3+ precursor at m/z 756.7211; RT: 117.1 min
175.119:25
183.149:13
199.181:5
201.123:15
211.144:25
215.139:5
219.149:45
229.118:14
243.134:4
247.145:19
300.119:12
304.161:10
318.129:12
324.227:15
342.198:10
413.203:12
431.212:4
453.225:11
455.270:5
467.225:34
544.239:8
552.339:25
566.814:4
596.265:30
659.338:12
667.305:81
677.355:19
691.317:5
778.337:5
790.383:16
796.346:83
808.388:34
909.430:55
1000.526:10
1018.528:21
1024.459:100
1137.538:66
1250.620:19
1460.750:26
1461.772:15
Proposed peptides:
* FVSETLMPLILDLEAEYER [0.99]
Precursor mass error: +0.9 ppm
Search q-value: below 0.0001
Order taken from the database: F1-V2, S3-L6, P8-L9
Explained peaks:
y(8): 1024.459
y(6): 796.346
y(5): 667.305
y(9): 1137.538
y(7): 909.430
a(2): 219.149
b(7): 808.388
y(3): 467.225
y(4): 596.265
y(12): 1460.750
y(1): 175.119
internal-PL: 211.144
internal-PLILD: 552.339
b(9): 1018.528
b(2): 247.145
b(6): 677.355
y(10): 1250.620
b(7)-H2O: 790.383
internal-LD-CO: 201.123
internal-PLI: 324.227
internal-LD: 229.118
internal-PL-CO: 183.149
internal-SET-H2O: 300.119
internal-SET: 318.129
b(6)-H2O: 659.338
y(2): 304.161
b(9)-H2O: 1000.526
y(6)-H2O: 778.337
internal-LMPL: 455.270
internal-TL: 215.139
internal-LE: 243.134
internal-SETL: 431.212

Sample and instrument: In terms of species, the sample is from Paracoccus denitrificans SD1. Conditions of this sample: material: cells. Digestion: trypsin. MS/MS on Orbitrap Exploris 480, fragmentation by HCD.